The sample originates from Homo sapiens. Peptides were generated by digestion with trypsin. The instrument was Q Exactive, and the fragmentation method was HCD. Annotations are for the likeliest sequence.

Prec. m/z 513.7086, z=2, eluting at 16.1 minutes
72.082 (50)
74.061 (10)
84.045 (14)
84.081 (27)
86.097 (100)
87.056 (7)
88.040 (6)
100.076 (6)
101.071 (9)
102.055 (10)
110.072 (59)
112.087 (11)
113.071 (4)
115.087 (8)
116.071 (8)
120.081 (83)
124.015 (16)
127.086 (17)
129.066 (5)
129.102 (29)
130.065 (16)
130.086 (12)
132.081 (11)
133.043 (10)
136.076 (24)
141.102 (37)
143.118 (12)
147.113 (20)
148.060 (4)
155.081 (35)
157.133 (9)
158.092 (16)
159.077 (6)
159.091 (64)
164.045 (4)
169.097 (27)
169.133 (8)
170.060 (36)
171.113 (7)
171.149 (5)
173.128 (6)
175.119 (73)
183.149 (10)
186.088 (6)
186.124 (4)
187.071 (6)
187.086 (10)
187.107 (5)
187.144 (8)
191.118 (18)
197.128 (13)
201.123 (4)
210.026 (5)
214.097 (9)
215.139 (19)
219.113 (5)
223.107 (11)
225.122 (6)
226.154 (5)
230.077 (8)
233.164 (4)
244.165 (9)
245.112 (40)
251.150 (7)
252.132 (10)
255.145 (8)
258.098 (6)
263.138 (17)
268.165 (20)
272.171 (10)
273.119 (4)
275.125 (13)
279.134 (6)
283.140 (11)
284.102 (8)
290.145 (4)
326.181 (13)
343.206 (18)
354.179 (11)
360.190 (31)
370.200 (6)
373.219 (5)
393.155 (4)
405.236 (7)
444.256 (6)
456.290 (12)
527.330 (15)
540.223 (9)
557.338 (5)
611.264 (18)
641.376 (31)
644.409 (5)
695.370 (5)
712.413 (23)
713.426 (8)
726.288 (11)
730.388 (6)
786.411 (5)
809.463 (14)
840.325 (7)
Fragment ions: {"120.081": "imm. F", "175.119": "y1", "159.091": "imm. W", "611.264": "y5", "158.092": "y1-NH3", "726.288": "y6", "112.087": "imm. R-NH3", "540.223": "y4", "284.102": "b2-NH3", "840.325": "y7", "87.056": "imm. N", "88.040": "imm. D", "393.155": "y3", "290.145": "y2", "273.119": "y2-NH3"}
Sequence: WNDAFCDR
ID confidence: near certain
Theoretical neutral mass: 1025.4025 Da
Precursor mass error: +0.1 ppm
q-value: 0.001
From protein: Low affinity immunoglobulin epsilon Fc receptor (FCER2, P06734)
Position in protein: 268-275
Order not fixed by the main ion series: none